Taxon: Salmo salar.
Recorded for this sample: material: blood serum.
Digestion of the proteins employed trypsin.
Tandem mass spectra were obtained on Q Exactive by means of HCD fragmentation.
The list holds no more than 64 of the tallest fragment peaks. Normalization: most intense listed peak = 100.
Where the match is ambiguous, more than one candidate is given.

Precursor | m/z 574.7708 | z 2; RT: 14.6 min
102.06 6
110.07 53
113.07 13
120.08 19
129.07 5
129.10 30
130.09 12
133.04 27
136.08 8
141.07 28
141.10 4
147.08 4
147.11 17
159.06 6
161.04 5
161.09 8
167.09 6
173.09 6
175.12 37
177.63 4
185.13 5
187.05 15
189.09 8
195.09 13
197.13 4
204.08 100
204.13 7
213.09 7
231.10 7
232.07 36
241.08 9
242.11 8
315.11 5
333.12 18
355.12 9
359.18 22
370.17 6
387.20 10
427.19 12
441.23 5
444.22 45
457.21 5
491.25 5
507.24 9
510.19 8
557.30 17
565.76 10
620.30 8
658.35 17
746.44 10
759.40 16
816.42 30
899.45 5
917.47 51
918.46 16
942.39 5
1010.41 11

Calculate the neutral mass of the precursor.
(m/z − 1.00728) × 2 = 1147.527 Da.

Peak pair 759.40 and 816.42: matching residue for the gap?
Measured gap 57.02 versus residue mass 57.02: a match to glycine (G).

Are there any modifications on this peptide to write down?
Yes (carbamidomethylation on C1).

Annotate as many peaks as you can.
133.04 a1, 173.09 int. AT, 175.12 y1, 204.08 a2, 213.09 int. PD, 232.07 b2, 315.11 b3-H2O, 333.12 b3, 370.17 y3-NH3, 387.20 y3, 427.19 y4-NH3, 444.22 y4, 557.30 y5, 565.76 precursor-H2O++, 658.35 y6, 759.40 y7, 816.42 y8, 899.45 y9-H2O, 917.47 y9

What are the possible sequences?
C[+57.0215]ATGTTLGPDR
Confidence: 99%